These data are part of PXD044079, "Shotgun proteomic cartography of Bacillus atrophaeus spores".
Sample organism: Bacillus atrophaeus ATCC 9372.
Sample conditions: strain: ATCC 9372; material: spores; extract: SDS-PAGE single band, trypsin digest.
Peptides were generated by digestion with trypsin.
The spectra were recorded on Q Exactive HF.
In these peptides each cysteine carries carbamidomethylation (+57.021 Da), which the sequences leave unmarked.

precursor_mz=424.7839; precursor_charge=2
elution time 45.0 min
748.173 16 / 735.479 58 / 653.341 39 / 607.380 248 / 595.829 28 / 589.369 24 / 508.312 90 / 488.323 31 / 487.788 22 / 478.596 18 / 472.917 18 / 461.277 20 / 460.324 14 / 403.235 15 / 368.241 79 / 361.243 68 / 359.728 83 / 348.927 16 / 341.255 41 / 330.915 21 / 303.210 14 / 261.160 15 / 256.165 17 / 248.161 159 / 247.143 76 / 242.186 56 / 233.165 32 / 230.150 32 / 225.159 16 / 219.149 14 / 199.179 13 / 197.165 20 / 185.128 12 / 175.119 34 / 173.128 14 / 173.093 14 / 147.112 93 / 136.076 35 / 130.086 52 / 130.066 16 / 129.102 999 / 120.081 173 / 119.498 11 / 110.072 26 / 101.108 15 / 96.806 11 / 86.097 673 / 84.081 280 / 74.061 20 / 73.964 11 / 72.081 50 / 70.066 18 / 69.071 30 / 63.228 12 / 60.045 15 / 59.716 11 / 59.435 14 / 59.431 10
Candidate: IKVFITK
How sure: very high
Modifications: none
Precursor error: +0.1 ppm
Share of listed intensity explained: 86%
Taxon: Bacillus atrophaeus
Measured neutral mass: 847.553 Da
Stretches of unproven order: none
Assignments: 147.112 is y1, 248.161 is y2, 361.243 is y3, 508.312 is y4, 607.380 is y5, 735.479 is y6, 368.241 is y6²⁺, 242.186 is b2, 341.255 is b3, 488.323 is b4, 129.102 is y1-H2O, 130.086 is y1-NH3, 230.150 is y2-H2O, 589.369 is y5-H2O, 359.728 is y6-NH3²⁺, 225.159 is b2-NH3, 460.324 is a4, 219.149 is internal VF-CO, 233.165 is internal FI-CO, 247.143 is internal VF, 261.160 is internal FI, 461.277 is internal VFIT, 72.081 is V immonium, 74.061 is T immonium, 84.081 is K-NH3 immonium, 86.097 is L/I immonium, 101.108 is K immonium, 120.081 is F immonium